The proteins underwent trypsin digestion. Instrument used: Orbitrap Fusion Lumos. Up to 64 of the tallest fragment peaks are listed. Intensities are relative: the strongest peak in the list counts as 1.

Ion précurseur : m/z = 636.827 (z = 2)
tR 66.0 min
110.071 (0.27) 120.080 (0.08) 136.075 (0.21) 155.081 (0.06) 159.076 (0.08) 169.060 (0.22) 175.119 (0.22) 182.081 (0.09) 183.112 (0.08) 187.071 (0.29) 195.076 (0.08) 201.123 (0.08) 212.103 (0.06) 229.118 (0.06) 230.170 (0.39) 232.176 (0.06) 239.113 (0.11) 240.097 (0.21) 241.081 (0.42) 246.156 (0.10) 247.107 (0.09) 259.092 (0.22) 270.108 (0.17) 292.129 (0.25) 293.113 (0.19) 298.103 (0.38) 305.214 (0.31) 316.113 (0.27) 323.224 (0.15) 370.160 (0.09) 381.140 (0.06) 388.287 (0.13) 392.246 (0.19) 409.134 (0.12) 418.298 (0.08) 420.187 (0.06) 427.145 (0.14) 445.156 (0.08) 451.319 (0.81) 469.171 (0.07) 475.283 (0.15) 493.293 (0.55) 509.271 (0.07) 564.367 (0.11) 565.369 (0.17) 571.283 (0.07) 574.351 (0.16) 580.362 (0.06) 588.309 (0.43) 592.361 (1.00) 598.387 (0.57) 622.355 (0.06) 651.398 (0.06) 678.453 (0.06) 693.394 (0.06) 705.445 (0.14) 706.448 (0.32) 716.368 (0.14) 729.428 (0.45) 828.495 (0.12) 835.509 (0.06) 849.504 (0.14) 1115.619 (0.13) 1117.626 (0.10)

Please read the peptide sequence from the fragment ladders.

Precursor at m/z 636.827 and 2+, hence neutral mass 1271.639 Da.

For the y series, read from the C-terminus and start from water plus a proton (19.018):
y1 451.319: +432.301 = K(+304.21)
y2 598.387: +147.068 = F
y3 729.428: +131.041 = M
y4 828.495: +99.067 = V
Gap from the last y ion to MH+: 444.15 = a gap of unknown composition

b series from the N-terminal end, starting value H+ (1.007):
b ion 187.071: +186.064 = perhaps W, or A + D, or E + G (order unknown)
b ion 316.113: +129.042 = E
b ion 445.156: +129.043 = E

These singly charged ions give only part of the sequence: {186.064}EEVMFK[TMTpro].

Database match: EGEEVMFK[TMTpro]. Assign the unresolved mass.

186.064 = EG (calculated 186.064)
The peptide's calculated mass is 1271.639 Da.

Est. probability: 99%
Peak labels: 120.080: imm. F | 159.076: a2 | 169.060: b2-H2O | 187.071: b2 | 298.103: b3-H2O | 305.214: intact tag | 316.113: b3 | 427.145: b4-H2O | 445.156: b4 | 451.319: y1 | 598.387: y2 | 729.428: y3 | 828.495: y4